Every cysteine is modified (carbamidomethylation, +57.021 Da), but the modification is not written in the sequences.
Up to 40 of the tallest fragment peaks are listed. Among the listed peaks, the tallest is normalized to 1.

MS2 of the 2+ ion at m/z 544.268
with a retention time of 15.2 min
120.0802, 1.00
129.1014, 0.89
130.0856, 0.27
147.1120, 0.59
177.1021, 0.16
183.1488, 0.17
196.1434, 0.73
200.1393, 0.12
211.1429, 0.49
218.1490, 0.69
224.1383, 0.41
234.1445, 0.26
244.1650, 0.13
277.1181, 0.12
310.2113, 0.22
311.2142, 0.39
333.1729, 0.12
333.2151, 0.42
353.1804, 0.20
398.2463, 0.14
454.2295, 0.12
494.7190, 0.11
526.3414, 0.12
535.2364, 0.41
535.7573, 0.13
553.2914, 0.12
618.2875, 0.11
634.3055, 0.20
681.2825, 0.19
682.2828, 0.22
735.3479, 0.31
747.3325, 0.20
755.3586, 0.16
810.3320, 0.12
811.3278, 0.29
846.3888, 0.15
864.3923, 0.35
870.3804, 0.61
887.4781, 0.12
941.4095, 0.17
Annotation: y1 = 147.1120 | y2 = 218.1490 | y3 = 333.1729 | y5 = 535.2364 | y6 = 634.3055 | y7 = 735.3479 | y8 = 846.3888 | b3 = 353.1804 | b4 = 454.2295 | b5 = 553.2914 | b7 = 755.3586 | b8 = 870.3804 | b9 = 941.4095 | y1-H2O = 129.1014 | y1-NH3 = 130.0856 | y2-H2O = 200.1393 | b2-H2O = 224.1383 | p-NH3²⁺ = 535.7573
Assignment: QLE[Dehydrated]TVSDDAK - 0.30

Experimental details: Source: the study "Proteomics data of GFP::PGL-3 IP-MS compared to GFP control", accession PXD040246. Derived from Caenorhabditis elegans. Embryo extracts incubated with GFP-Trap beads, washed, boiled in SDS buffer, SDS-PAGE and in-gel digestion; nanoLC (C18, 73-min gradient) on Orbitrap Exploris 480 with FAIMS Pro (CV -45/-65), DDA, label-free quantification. Recorded for this sample: material: embryos; treatment: heat stress (26 °C); extract: GFP-Trap immunoprecipitation. Enzymatic digestion was performed using trypsin. MS2 spectra: HCD, acquired on Orbitrap Exploris 480.